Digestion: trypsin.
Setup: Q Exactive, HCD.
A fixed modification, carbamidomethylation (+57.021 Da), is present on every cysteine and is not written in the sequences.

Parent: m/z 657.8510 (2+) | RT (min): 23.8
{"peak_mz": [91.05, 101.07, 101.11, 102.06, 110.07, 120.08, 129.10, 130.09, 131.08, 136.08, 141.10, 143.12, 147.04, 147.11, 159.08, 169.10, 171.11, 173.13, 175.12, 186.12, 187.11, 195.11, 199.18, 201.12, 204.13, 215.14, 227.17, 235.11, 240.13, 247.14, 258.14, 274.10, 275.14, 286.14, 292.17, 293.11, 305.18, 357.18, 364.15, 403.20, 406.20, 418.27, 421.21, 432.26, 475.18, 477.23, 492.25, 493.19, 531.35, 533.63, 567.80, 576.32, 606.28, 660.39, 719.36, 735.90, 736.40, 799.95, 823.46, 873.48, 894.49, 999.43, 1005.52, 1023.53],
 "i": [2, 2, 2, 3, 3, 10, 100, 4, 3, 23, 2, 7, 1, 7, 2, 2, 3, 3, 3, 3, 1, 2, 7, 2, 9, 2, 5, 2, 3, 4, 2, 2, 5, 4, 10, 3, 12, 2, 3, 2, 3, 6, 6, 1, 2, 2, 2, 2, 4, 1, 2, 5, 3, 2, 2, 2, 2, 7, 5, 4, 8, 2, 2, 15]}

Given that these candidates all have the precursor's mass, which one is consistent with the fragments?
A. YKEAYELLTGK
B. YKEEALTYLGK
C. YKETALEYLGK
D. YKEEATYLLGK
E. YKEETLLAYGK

Answer: A, YKEAYELLTGK. How many b and y ions match? 13 for A, 7 for B, 7 for C, 7 for D and 7 for E.

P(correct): 99%
Fragment assignments: y1 +K (147.11); y2 +G (204.13); y3 +T (305.18); y4 +L (418.27); y5 +L (531.35); y6 +E (660.39); y7 +Y (823.46); y8 +A (894.49); y9 +E (1023.53); y10(2+) +K (576.32); b2 +YK (292.17); b3 +E (421.21); b4 +A (492.25); y1-H2O (129.10); y1-NH3 (130.09); y2-H2O (186.12); y2-NH3 (187.11); y9-H2O (1005.52); y10-NH3(2+) (567.80); b2-NH3 (275.14); b3-H2O (403.20); int EAY (364.15); int YEL (406.20); int AYEL (477.23); int EAYE (493.19); immonium K (101.11); immonium E (102.06); immonium Y (136.08)